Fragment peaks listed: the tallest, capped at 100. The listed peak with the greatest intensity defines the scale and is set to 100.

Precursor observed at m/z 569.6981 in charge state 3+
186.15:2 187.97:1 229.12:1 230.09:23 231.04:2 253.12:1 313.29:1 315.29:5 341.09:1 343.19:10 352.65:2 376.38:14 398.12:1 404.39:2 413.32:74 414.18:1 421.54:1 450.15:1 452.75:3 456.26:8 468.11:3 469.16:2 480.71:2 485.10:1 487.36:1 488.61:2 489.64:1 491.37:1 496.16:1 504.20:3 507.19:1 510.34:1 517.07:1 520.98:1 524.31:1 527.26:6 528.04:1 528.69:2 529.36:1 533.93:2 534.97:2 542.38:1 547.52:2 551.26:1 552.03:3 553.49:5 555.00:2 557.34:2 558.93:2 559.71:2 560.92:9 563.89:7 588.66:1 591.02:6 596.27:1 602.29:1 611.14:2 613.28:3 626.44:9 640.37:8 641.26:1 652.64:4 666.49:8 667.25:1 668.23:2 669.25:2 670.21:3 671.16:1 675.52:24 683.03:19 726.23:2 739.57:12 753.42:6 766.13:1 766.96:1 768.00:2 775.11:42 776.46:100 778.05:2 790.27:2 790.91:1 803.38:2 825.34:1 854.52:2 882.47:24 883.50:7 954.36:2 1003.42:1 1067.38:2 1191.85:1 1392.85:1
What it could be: no confident match
Precursor neutral mass: 1706.072 Da

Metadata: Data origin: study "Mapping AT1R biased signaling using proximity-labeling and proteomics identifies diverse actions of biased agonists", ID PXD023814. Source organism: Homo sapiens. Sample details: material: cells (streptavidin-enriched proximity-labeled proteins); genotype: doxycycline-inducible AT1R-APEX overexpression; extract: biotin-streptavidin enrichment; method: TMT multiplexed labeling, Orbitrap. The proteins were cleaved with trypsin. Fragmentation was carried out by CID. Expect fragment mass errors of up to 0.5 m/z.